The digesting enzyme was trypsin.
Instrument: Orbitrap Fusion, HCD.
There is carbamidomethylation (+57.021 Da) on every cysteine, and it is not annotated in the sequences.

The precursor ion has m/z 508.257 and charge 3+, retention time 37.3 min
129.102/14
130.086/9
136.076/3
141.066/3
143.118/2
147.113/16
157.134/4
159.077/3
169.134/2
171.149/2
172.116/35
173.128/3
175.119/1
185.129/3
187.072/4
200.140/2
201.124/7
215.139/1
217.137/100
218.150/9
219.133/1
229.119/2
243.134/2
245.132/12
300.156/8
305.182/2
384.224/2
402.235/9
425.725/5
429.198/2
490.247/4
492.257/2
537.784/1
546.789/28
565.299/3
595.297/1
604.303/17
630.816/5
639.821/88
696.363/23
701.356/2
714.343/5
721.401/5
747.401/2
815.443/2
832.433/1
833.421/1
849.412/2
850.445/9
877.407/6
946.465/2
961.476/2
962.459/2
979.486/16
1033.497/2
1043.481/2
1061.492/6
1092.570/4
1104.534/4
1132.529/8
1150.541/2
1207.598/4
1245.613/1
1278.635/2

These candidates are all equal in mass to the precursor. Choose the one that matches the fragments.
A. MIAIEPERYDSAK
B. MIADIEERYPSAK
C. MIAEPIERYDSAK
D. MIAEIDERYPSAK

Which one? B, MIADIEERYPSAK. Matched fragment ions of the b and y series: 9 for A, 18 for B, 9 for C and 14 for D.

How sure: 99%
Fragment matches: 129.102 y1-H2O, 130.086 y1-NH3, 136.076 Y immonium, 141.066 internal SA-H2O, 147.113 y1, 157.134 internal IA-CO, 159.077 internal SA, 185.129 internal IA, 187.072 internal AD, 200.140 y2-H2O, 201.124 y2-NH3, 215.139 internal IE-CO, 217.137 a2, 218.150 y2, 229.119 internal DI, 243.134 internal IE, 245.132 b2, 300.156 internal IAD, 305.182 y3, 384.224 y4-H2O, 402.235 y4, 425.725 y7(2+), 429.198 internal ADIE, 490.247 y8(2+), 537.784 y9-H2O(2+), 546.789 y9(2+), 565.299 y5, 595.297 y10-H2O(2+), 604.303 y10(2+), 630.816 y11-H2O(2+), 639.821 y11(2+), 696.363 y12(2+), 721.401 y6, 832.433 y7-H2O, 833.421 y7-NH3, 850.445 y7, 961.476 y8-H2O, 962.459 y8-NH3, 979.486 y8, 1092.570 y9, 1207.598 y10, 1278.635 y11